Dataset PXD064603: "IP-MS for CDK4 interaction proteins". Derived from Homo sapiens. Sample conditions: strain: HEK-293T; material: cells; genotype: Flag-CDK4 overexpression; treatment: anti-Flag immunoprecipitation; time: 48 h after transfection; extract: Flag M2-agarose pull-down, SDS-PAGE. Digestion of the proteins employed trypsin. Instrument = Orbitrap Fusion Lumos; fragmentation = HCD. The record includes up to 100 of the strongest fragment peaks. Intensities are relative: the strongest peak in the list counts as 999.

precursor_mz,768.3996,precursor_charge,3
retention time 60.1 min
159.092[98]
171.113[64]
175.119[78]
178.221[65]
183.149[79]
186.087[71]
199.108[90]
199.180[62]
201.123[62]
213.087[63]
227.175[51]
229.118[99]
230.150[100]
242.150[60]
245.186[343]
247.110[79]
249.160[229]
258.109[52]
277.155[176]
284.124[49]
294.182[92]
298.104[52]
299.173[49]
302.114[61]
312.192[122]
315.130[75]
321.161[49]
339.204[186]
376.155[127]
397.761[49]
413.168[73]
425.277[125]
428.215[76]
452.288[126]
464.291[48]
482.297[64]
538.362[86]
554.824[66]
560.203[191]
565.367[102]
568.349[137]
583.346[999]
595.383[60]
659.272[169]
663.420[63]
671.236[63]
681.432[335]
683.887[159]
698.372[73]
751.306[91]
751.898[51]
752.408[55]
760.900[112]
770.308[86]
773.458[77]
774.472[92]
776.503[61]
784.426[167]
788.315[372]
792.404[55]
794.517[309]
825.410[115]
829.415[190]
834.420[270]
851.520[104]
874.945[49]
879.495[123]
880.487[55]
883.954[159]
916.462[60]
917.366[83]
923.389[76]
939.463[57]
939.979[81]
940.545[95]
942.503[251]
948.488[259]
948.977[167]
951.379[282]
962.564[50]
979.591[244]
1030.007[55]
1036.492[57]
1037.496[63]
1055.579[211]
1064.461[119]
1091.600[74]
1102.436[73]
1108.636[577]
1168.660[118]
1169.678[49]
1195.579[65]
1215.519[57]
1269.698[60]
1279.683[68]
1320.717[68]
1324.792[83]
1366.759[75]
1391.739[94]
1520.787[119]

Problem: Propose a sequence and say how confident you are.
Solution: KTPIQILGQEPDAEM[+15.9949]VEYLI
Probability: 99%

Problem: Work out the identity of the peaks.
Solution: y2 245.19, b2 230.15, b5 568.35, b6 681.43, b7 794.52, b7²⁺ 397.76, b9 979.59, b10 1108.64, b10²⁺ 554.82, b12 1320.72, b13 1391.74, b14 1520.79, b14²⁺ 760.90, b15²⁺ 834.42, b16²⁺ 883.95, b17²⁺ 948.49, b18²⁺ 1030.01, y2-H2O 227.18, b6-H2O 663.42, b7-H2O 776.50, b9-NH3 962.56, b10-NH3 1091.60, b14-H2O²⁺ 751.90, b15-H2O²⁺ 825.41, b16-H2O²⁺ 874.95, b17-H2O²⁺ 939.46, b17-NH3²⁺ 939.98, internal PDA 284.12, internal TPI-H2O 294.18, internal LGQ 299.17, internal TPI 312.19, internal GQE 315.13, internal PIQ 339.20, internal EM[+15.9949]V 376.16, internal EPDA 413.17, internal LGQE 428.22, internal PIQI 452.29, internal PDAEM[+15.9949] 560.20, internal PIQIL 565.37, internal PDAEM[+15.9949]V 659.27

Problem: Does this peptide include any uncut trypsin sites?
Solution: n = 1; after K1.

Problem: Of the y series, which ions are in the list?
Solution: y2.

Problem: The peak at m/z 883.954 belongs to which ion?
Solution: For m/z 883.954, the assignment is b16²⁺: the first 16 residues (KTPIQILGQEPDAEMV), charge 2+.

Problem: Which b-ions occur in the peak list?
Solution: b2, b5, b6, b7, b9, b10, b12, b13, b14, b15, b16, b17 and b18.